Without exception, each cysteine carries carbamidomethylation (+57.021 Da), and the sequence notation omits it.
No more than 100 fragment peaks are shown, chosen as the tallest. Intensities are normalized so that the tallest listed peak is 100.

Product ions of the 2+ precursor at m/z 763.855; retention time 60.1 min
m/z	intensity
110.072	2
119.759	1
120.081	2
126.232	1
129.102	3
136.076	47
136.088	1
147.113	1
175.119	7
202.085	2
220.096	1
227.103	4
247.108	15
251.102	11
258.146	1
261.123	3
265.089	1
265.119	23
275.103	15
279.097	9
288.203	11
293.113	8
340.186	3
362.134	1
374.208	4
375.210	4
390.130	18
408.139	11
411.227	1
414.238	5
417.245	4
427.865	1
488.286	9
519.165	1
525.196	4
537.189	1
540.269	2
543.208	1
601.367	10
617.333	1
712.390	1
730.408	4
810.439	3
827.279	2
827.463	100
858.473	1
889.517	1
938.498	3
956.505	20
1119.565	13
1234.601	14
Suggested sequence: EYDYEPELAELR
Reliability: 0.99
Modifications: none; Explained intensity: 86%; Organism: Drosophila melanogaster; Order not shown by the fragments: E1-Y2
Fragment ions:
136.076  Y immonium
175.119  y1
227.103  int(EP)
251.102  int(YD-CO)
265.119  a2
275.103  b2-H2O
279.097  int(YD)
288.203  y2
293.113  b2
340.186  int(PEL)
390.130  b3-H2O
408.139  b3
411.227  int(PELA)
414.238  y7++
417.245  y3
488.286  y4
540.269  int(PELAE)
601.367  y5
730.408  y6
810.439  y7-NH3
827.463  y7
938.498  y8-H2O
956.505  y8
1119.565  y9
1234.601  y10

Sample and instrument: The sample is from Drosophila melanogaster. Digestion was done with trypsin. The instrument was Q Exactive HF, and the fragmentation method was HCD.